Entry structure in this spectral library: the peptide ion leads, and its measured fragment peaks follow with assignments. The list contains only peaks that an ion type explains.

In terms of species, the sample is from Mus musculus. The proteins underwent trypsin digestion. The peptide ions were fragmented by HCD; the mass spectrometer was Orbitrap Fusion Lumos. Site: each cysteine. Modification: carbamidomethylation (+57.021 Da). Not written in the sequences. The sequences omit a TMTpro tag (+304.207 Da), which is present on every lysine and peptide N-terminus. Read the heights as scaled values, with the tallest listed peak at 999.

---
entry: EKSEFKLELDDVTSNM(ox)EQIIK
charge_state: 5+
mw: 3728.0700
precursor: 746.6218
mz: [277.09, 305.21, 451.32, 541.82, 554.67, 564.40, 592.37, 635.38, 673.08, 677.49, 711.42, 749.76, 782.78, 788.52, 805.55, 816.47, 845.48, 883.49, 952.57, 1124.14]
rel_int: [49, 68, 771, 71, 133, 999, 132, 238, 98, 274, 213, 928, 378, 53, 63, 200, 97, 157, 49, 113]
ann: ["int(M(ox)E)", "intact tag", "y1", "b4^2", "b6^3", "y2", "b7^3", "b8^3", "b9^3", "y3", "b10^3", "b11^3", "b12^3", "y4-NH3", "y4", "b13^3", "b14^3", "b15^3", "b8^2", "b11^2"]
How sure: 99%

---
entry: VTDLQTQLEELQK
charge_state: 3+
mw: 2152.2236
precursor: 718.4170
mz: [101.07, 305.21, 451.32, 562.35, 579.38, 620.36, 692.47, 733.44, 821.51, 861.50, 950.55, 962.54, 1072.58]
rel_int: [172, 250, 999, 259, 491, 782, 220, 485, 199, 514, 130, 175, 127]
ann: ["Q immonium", "intact tag", "y1", "y2-NH3", "y2", "b3", "y3", "b4", "y4", "b5", "y5", "b6", "b7-H2O"]
How sure: 99%

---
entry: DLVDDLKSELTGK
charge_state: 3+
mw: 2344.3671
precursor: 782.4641
mz: [305.21, 420.24, 451.32, 508.34, 533.32, 609.39, 722.48, 742.47, 747.42, 851.51, 857.49, 862.45, 869.00, 938.55, 963.57]
rel_int: [497, 619, 999, 348, 247, 653, 386, 483, 410, 261, 241, 504, 270, 416, 321]
ann: ["intact tag", "b1", "y1", "y2", "b2", "y3", "y4", "y8^2", "b4", "y5", "y10^2", "b5", "b10^2", "y6", "y12^2"]
How sure: 99%

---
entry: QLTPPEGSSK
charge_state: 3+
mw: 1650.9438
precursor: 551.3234
mz: [102.06, 227.10, 305.21, 324.16, 433.27, 445.75, 451.32, 454.75, 503.28, 538.35, 546.36, 625.38, 629.40, 647.41, 682.41, 811.45, 908.50]
rel_int: [210, 180, 265, 178, 770, 141, 436, 293, 999, 283, 696, 142, 320, 953, 396, 168, 282]
ann: ["E immonium", "int(PE)", "intact tag", "int(PPE)", "b1", "y6-H2O^2", "y1", "y6^2", "y7^2", "y2", "b2", "y3", "b3-H2O", "b3", "y4", "y5", "y6"]
How sure: 99%